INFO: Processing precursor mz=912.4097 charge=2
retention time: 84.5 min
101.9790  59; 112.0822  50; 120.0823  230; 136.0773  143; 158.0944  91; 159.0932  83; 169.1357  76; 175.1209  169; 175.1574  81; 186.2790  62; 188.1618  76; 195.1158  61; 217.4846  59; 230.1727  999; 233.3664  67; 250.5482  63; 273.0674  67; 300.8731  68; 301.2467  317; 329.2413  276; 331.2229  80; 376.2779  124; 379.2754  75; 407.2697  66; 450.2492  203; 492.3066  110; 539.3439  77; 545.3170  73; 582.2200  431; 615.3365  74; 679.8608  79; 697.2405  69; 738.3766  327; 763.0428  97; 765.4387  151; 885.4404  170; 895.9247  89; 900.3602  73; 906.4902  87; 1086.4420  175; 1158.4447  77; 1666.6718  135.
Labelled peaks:
175.1209	y1
582.2200	y4
697.2405	y5
1086.4420	y8
329.2413	b1
492.3066	b2
738.3766	b4
885.4404	b5
158.0944	y1-NH3
301.2467	a1
120.0823	immonium F
136.0773	immonium Y
230.1727	intact tag
Candidate: (tmt)-VYMDFLEDC(cam)C(cam)SR, probability 99%
Formula: C74[13C]4H119N18[15N]O25S3
Monoisotopic mass: 1822.7891 Da
Bonds covered: 7 of 11
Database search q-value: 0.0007
Protein: Afamin (Afm, O89020)
Residues whose order the peaks leave open: M3-D4, L6-E7, C9-S11

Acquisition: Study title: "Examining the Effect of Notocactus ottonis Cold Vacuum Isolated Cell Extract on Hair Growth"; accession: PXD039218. The sample: organism: Mus musculus; material: skin; treatment: vehicle (propylene glycol, ethanol, water); time: 1 week; fraction: 4. Proteins were cut into peptides with trypsin. Acquired on Q Exactive with HCD.